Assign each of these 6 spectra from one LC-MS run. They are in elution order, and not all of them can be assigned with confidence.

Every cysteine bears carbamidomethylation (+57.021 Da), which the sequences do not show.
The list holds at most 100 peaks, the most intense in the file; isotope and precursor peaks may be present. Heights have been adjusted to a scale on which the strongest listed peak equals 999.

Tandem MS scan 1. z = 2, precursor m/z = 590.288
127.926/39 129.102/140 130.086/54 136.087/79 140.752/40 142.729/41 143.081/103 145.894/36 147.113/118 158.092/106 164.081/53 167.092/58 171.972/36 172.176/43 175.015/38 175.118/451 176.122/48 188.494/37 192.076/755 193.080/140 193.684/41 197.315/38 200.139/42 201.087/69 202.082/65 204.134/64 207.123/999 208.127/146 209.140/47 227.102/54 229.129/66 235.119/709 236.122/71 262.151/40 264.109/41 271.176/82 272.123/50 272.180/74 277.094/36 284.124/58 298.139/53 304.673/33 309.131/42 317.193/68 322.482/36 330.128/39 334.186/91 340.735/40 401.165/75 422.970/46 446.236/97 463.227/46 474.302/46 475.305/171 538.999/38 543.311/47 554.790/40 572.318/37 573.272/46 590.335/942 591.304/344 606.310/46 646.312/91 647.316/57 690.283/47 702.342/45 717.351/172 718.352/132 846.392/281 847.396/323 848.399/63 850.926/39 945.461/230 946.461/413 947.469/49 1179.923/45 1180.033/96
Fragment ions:
175.118 → y(1)+ +R
317.193 → y(3)+ +AA
446.236 → y(4)+ +E
646.312 → y(6)+ +AE
717.351 → y(7)+ +A
846.392 → y(8)+ +E
945.461 → y(9)+ +V
235.119 → b(2)+ +[+26.0157]-AH
334.186 → b(3)+ +V
463.227 → b(4)+ +E
158.092 → y(1)-NH3+
229.129 → y(2)-NH3+
207.123 → a(2)+
143.081 → int AA
201.087 → int EA
272.123 → int EAA
330.128 → int AEE
401.165 → int EAAE
176.122 → y(1)+ isotope
208.127 → a(2)+ isotope
236.122 → b(2)+ isotope
647.316 → y(6)+ isotope
718.352 → y(7)+ isotope
Candidate sequences:
#1 [+26.0157]-AHVEAAEEAAR: 85%
Monoisotopic mass: 1178.5680 Da | Bond coverage: 7 of 10 | Source protein: E3 ubiquitin-protein ligase TRIM56 (TRIM56, Q9BRZ2) | Location: 279-289 | Measured neutral mass: 1178.561 Da

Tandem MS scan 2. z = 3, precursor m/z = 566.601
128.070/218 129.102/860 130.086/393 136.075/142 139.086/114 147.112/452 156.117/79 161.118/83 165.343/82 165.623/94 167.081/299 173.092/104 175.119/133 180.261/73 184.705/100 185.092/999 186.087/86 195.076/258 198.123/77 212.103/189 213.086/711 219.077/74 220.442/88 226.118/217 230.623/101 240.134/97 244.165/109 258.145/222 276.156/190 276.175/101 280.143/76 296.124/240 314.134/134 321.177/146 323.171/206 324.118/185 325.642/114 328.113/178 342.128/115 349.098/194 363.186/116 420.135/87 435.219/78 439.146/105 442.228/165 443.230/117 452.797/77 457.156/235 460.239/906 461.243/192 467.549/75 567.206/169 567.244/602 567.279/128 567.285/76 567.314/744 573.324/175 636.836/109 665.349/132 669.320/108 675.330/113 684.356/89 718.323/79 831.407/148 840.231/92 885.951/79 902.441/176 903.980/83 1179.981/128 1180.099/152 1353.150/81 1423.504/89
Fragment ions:
147.112 → y(1)+ +K
276.156 → y(2)+ +E
363.186 → y(3)+ +S
460.239 → y(4)+ +P
230.623 → y(4)++
573.324 → y(5)+ +L
831.407 → y(7)+ +EE
902.441 → y(8)+ +A
213.086 → b(2)+ +[+26.0157]-EG
342.128 → b(3)+ +E
457.156 → b(4)+ +D
129.102 → y(1)-H2O+
130.086 → y(1)-NH3+
258.145 → y(2)-H2O+
173.092 → y(3)-H2O++
442.228 → y(4)-H2O+
684.356 → y(6)-H2O+
195.076 → b(2)-H2O+
324.118 → b(3)-H2O+
439.146 → b(4)-H2O+
128.070 → a(1)+
185.092 → a(2)+
314.134 → a(3)+
212.103 → int PN
669.320 → int PNKAEE
461.243 → y(4)+ isotope
Candidate sequences:
#1 [+26.0157]-EGEDPNKAEELPSEK: 85%
Monoisotopic mass: 1696.7792 Da | Bond coverage: 10 of 14 | Source protein: Cytoplasmic 60S subunit biogenesis factor ZNF622 (ZNF622, Q969S3) | Location: 358-372 | Measured neutral mass: 1696.781 Da

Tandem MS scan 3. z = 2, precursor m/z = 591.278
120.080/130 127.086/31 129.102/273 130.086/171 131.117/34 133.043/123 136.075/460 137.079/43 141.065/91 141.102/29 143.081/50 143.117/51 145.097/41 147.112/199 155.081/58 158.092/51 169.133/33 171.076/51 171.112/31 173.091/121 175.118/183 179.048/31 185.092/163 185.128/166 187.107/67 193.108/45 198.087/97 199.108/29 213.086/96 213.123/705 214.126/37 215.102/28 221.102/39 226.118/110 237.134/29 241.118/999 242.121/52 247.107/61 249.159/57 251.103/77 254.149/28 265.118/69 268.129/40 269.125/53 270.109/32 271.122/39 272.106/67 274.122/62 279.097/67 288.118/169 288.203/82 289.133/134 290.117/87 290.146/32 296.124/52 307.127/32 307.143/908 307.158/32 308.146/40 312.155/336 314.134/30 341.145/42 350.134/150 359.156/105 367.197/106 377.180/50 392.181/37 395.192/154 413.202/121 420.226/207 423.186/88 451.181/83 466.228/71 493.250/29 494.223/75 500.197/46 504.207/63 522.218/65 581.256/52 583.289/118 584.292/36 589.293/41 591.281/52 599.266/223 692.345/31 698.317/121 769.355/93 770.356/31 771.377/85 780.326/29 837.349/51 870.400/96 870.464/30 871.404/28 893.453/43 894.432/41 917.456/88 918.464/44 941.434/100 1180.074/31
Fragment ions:
147.112 → y(1)+ +K
307.143 → y(2)+ +C
420.226 → y(3)+ +I
583.289 → y(4)+ +Y
698.317 → y(5)+ +D
769.355 → y(6)+ +A
870.400 → y(7)+ +T
941.434 → y(8)+ +A
241.118 → b(2)+ +[+26.0157]-VD
312.155 → b(3)+ +A
413.202 → b(4)+ +T
599.266 → b(6)+ +AD
129.102 → y(1)-H2O+
130.086 → y(1)-NH3+
289.133 → y(2)-H2O+
290.117 → y(2)-NH3+
341.145 → y(5)-NH3++
395.192 → b(4)-H2O+
466.228 → b(5)-H2O+
581.256 → b(6)-H2O+
213.123 → a(2)+
591.281 → p++
145.097 → int AT-CO
155.081 → int AT-H2O
173.091 → int AT
251.103 → int DY-CO
270.109 → int DAT-H2O
274.122 → int IC
279.097 → int DY
288.118 → int DAT
350.134 → int ADY
359.156 → int DATA
392.181 → int DYI
451.181 → int TADY
133.043 → immonium C(cam)
136.075 → immonium Y
137.079 → immonium Y isotope
214.126 → a(2)+ isotope
242.121 → b(2)+ isotope
308.146 → y(2)+ isotope
584.292 → y(4)+ isotope
770.356 → y(6)+ isotope
871.404 → y(7)+ isotope
Candidate sequences:
#1 [+26.0157]-VDATADYICK: 90%
Monoisotopic mass: 1180.5434 Da | Bond coverage: 8 of 9 | Source protein: ATP-citrate synthase (ACLY, P53396) | Location: 221-230 | Measured neutral mass: 1180.541 Da

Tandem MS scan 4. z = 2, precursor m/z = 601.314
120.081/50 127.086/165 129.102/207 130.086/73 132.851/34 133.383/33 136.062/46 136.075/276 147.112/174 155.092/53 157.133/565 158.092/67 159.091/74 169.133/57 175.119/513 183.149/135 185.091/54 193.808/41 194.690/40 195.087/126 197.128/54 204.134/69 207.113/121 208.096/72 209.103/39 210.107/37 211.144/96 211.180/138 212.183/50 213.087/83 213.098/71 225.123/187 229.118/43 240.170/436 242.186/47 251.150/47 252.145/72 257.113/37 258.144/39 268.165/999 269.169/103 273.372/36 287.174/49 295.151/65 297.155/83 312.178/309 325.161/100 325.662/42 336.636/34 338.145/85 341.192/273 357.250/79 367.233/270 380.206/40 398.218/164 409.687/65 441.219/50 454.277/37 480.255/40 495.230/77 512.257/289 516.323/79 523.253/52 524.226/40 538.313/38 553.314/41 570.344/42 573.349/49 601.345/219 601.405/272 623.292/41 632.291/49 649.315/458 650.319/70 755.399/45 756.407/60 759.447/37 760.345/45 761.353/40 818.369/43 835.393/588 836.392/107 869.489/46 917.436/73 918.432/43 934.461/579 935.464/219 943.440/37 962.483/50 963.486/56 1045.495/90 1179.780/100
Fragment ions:
175.119 → y(1)+ +R
312.178 → y(2)+ +H
441.219 → y(3)+ +E
512.257 → y(4)+ +A
649.315 → y(5)+ +H
325.161 → y(5)++
835.393 → y(6)+ +W
934.461 → y(7)+ +V
268.165 → b(2)+ +[+26.0157]-IQ
367.233 → b(3)+ +V
553.314 → b(4)+ +W
158.092 → y(1)-NH3+
295.151 → y(2)-NH3+
495.230 → y(4)-NH3+
632.291 → y(5)-NH3+
818.369 → y(6)-NH3+
409.687 → y(6)-NH3++
917.436 → y(7)-NH3+
1045.495 → y(8)-NH3+
523.253 → y(8)-NH3++
240.170 → a(2)+
209.103 → int HA
338.145 → int HAE
524.226 → int WHAE
159.091 → immonium W
269.169 → b(2)+ isotope
325.662 → y(5)++ isotope
650.319 → y(5)+ isotope
836.392 → y(6)+ isotope
918.432 → y(7)-NH3+ isotope
935.464 → y(7)+ isotope
Candidate sequences:
#1 [+26.0157]-IQVWHAEHR: 90%
Monoisotopic mass: 1200.6152 Da | Bond coverage: 7 of 8 | Source protein: Ezrin (EZR, P15311) | Location: 172-180 | Measured neutral mass: 1200.613 Da

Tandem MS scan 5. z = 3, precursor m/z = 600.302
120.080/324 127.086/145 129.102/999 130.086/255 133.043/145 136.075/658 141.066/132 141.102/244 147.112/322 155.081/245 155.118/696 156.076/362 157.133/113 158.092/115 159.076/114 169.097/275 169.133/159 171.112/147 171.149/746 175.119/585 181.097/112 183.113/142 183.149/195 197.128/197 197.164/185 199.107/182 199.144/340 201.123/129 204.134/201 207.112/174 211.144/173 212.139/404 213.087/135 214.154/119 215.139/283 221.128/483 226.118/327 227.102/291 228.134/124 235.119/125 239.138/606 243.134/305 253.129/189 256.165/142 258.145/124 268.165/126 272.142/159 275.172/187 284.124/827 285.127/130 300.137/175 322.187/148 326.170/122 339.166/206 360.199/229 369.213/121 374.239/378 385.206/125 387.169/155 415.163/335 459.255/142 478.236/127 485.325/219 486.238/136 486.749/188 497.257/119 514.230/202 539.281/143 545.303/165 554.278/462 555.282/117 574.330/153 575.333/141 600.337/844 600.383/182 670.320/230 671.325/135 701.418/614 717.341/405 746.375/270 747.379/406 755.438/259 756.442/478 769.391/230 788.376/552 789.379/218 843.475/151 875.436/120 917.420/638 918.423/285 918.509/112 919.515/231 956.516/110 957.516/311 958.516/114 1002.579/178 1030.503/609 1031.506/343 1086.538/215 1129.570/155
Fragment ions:
175.119 → y(1)+ +R
360.199 → y(3)+ +GQ
497.257 → y(4)+ +H
554.278 → y(5)+ +G
717.341 → y(6)+ +Y
788.376 → y(7)+ +A
917.420 → y(8)+ +E
1030.503 → y(9)+ +I
1129.570 → y(10)+ +V
256.165 → b(2)+ +[+26.0157]-TK
539.281 → b(5)+ +PAD
670.320 → b(6)+ +M
769.391 → b(7)+ +V
158.092 → y(1)-NH3+
239.138 → b(2)-NH3+
284.124 → int PAD
415.163 → int PADM
514.230 → int PADMV
136.075 → immonium Y
285.127 → int PAD isotope
555.282 → y(5)+ isotope
671.325 → b(6)+ isotope
789.379 → y(7)+ isotope
918.423 → y(8)+ isotope
1031.506 → y(9)+ isotope
Candidate sequences:
#1 [+26.0157]-TKPADMVIEAYGHGQR: 80%
Measured neutral mass: 1797.884 Da

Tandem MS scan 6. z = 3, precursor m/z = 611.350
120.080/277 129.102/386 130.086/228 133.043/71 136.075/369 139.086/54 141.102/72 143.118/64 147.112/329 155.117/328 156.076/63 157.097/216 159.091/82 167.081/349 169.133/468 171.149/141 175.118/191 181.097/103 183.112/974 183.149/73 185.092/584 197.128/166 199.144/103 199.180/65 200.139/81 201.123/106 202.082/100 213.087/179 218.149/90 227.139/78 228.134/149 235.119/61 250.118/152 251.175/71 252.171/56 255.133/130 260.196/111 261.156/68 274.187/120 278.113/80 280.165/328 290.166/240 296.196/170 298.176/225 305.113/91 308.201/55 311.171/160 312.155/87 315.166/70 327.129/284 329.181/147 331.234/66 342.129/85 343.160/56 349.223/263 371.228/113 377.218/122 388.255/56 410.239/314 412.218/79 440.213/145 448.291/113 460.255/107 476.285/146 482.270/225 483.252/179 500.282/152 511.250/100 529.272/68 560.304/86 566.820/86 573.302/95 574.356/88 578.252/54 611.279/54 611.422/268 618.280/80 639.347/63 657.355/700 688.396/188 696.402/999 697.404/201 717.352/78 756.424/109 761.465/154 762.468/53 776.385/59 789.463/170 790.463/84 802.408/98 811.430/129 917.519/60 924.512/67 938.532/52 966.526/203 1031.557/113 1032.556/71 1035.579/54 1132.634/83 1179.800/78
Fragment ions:
147.112 → y(1)+ +K
260.196 → y(2)+ +L
388.255 → y(3)+ +Q
574.356 → y(5)+ +SV
688.396 → y(6)+ +N
213.087 → b(2)+ +[+26.0157]-DA
482.270 → b(4)+ +LR
290.166 → b(5)++ +P
789.463 → b(7)+ +PL
917.519 → b(8)+ +Q
1031.557 → b(9)+ +N
129.102 → y(1)-H2O+
130.086 → y(1)-NH3+
371.228 → y(3)-NH3+
185.092 → a(2)+
298.176 → a(3)+
761.465 → a(7)+
762.468 → a(7)+ isotope
790.463 → b(7)+ isotope
1032.556 → b(9)+ isotope
Candidate sequences:
#1 [+26.0157]-DALRPPLQNINSVQLK: 90%
Monoisotopic mass: 1831.0316 Da | Bond coverage: 11 of 15 | Source protein: Cytoskeleton-associated protein 5 (CKAP5, Q14008) | Location: 197-212 | Measured neutral mass: 1831.028 Da

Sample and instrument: Origin (species): Homo sapiens. Sample conditions: strain: OCI-AML5; material: cells. Protein digestion was performed with trypsin. The instrument was Q Exactive HF, and the fragmentation method was HCD.